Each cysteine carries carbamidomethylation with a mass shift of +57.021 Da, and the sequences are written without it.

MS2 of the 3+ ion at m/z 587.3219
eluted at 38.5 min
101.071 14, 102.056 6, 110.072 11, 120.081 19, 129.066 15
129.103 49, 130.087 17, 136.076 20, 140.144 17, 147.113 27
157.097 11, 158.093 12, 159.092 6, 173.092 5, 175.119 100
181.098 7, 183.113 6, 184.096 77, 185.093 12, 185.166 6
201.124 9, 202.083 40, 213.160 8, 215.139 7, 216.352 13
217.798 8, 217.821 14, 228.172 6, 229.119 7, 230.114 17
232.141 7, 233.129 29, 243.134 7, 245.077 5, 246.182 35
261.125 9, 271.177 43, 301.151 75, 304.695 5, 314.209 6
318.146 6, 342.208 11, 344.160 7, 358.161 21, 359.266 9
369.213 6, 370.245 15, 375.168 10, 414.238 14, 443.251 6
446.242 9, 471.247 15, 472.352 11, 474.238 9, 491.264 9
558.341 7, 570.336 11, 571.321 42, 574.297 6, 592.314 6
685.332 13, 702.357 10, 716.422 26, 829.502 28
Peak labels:
147.113  y1 +K
246.182  y2 +V
359.266  y3 +I
472.352  y4 +L
716.422  y6 +ED
829.502  y7 +L
129.066  b2 +GA
230.114  b3 +T
129.103  y1-H2O
130.087  y1-NH3
228.172  y2-H2O
570.336  y9-NH3²⁺
685.332  b8-H2O
101.071  a2
318.146  internal PYG
358.161  internal LED
375.168  internal PYGG
471.247  internal K[Succinyl]LE
474.238  internal PYGGV
102.056  imm E
136.076  imm Y
Peptide matches: {"GATPYGGVK[Succinyl]LEDLIVK": "very strong"}
Formula: C80H130N18O26 | Calculated monoisotopic mass: 1758.9404 Da | Intensity explained: 33% | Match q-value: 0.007 | From protein: Acetyl-CoA acetyltransferase, mitochondrial (Acat1, Q8QZT1) | Residues: 163-178

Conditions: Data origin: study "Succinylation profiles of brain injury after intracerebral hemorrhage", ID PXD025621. The sample under study is from Mus musculus. The study asks how lysine succinylation of brain proteins changes after intracerebral hemorrhage in mice. Hemorrhage was induced by collagenase injection into the left striatum, with saline-injected sham controls. Brain tissue was taken 3 days later for label-free quantitative succinylproteomics, with three biological replicates per group. Protease: trypsin. Spectra were recorded on Q Exactive HF using HCD fragmentation.